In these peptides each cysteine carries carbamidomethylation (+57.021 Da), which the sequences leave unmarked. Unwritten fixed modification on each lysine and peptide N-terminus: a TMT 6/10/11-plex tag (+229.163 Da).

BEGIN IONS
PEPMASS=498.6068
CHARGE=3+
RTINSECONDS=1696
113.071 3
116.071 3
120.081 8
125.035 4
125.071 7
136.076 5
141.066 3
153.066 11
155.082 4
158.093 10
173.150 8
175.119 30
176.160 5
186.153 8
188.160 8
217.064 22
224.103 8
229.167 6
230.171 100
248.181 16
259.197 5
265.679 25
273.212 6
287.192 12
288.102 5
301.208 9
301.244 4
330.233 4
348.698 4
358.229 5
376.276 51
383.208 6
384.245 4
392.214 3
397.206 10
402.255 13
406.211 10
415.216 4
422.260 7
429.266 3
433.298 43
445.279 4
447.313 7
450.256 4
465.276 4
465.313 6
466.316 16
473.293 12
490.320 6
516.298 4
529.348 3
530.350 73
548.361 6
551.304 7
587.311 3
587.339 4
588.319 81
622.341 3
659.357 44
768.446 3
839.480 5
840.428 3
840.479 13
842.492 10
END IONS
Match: ATADAM[Oxidation]SAPGK, 0.99
Modifications: oxidation on M6 | Formula: C57[13C]8H110N14[15N]2O21S | Calculated monoisotopic mass: 1492.7961 Da | Matched intensity: 58% | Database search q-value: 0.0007 | Protein: fructose-bisphosphate aldolase (EHUX00137_LOCUS43421, A0A6T0BKL7) | Location: 16-26 | Neutral mass: 1492.799 Da
Peak assignments:
cleaved tag 230.171
b4 588.319
y3 530.350
y1 376.276
b5 659.357
y2 433.298
y3^2+ 265.679
b2 402.255
b3 473.293
y7-CH4SO 842.492
b1 301.208
a1 273.212
b2-H2O 384.245
internal-PG 155.082

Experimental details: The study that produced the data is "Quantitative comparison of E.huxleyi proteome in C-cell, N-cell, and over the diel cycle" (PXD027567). Derived from Emiliania huxleyi. Enzyme: trypsin. Which instrument and fragmentation? Q Exactive HF and HCD.